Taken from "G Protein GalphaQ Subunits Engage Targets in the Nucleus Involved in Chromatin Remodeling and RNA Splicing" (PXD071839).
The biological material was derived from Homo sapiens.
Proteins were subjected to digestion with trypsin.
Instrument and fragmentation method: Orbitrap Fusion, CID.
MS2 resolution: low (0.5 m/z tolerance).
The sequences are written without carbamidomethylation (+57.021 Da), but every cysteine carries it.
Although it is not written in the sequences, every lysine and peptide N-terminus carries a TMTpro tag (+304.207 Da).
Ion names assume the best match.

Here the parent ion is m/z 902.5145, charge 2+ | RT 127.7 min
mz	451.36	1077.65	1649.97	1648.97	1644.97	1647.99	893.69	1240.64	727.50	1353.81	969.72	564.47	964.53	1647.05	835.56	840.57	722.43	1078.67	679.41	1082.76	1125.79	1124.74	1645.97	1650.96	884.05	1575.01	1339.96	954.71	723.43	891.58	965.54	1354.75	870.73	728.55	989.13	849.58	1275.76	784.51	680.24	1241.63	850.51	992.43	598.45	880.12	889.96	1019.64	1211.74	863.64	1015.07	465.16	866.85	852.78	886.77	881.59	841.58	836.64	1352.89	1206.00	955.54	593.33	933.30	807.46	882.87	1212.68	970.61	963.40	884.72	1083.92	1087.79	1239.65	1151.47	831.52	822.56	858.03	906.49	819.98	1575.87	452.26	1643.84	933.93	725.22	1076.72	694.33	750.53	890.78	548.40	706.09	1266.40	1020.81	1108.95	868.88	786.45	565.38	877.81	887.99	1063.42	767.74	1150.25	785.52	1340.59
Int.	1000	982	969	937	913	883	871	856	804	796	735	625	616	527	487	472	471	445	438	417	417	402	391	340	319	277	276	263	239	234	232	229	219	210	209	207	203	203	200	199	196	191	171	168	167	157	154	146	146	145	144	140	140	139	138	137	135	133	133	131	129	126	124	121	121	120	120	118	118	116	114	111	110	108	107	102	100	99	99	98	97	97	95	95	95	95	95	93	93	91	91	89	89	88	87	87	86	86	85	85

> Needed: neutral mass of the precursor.
Result 1803.014 Da; calc: (m/z − 1.00728) × 2.

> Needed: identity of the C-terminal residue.
K, lysine.

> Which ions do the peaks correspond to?
451.36 [y1] | 1077.65 [b6] | 893.69 [precursor-H2O++] | 1240.64 [b7] | 727.50 [y3] | 1353.81 [b8] | 969.72 [y5] | 564.47 [y2] | 964.53 [b5] | 835.56 [b4] | 840.57 [y4] | 722.43 [b3] | 1078.67 [b6 iso1] | 1082.76 [y6] | 1339.96 [y8] | 723.43 [b3 iso1] | 965.54 [b5 iso1] | 1354.75 [b8 iso1] | 728.55 [y3 iso1] | 1241.63 [b7 iso1] | 1211.74 [y7] | 841.58 [y4 iso1] | 836.64 [b4 iso1] | 593.33 [b2] | 1212.68 [y7 iso1] | 970.61 [y5 iso1] | 1083.92 [y6 iso1] | 452.26 [y1 iso1] | 694.33 [a3]

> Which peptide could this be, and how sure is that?
- CQEIEIYLK	99%